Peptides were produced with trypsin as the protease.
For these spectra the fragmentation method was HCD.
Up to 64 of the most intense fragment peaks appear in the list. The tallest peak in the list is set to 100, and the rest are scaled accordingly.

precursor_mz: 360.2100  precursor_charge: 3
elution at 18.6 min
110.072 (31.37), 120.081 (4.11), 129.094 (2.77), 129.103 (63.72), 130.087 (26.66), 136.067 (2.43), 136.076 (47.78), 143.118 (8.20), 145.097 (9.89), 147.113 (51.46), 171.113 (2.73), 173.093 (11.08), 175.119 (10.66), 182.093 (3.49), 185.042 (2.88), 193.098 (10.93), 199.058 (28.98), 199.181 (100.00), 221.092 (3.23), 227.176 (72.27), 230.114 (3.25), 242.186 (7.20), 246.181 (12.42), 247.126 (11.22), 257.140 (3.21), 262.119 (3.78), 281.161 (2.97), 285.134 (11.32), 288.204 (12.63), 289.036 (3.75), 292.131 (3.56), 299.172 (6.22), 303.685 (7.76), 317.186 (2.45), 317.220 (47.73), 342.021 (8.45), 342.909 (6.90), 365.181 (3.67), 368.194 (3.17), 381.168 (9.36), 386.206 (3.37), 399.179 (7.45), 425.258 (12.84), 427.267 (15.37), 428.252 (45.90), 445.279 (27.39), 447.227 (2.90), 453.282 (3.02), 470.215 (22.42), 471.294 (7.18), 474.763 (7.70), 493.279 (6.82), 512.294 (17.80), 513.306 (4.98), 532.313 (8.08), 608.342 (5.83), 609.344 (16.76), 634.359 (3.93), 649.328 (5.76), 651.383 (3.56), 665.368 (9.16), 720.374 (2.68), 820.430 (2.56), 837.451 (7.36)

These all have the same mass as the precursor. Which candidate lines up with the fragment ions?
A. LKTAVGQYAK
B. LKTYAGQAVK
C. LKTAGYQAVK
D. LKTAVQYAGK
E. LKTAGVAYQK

Option: C; peptide: LKTAGYQAVK.

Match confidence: probable, 90%
Assigned peaks:
y1	147.113
y2	246.181
y3	317.220
y4	445.279
y5	608.342
y6	665.368
y8	837.451
b2	242.186
b5	471.294
b6	634.359
y1-H2O	129.103
y1-NH3	130.087
y4-H2O	427.267
y4-NH3	428.252
y8-NH3	820.430
y9-NH3^2+	474.763
b5-H2O	453.282
int TAG	230.114
int AGY	292.131
int QAV	299.172
Imm-Y	136.076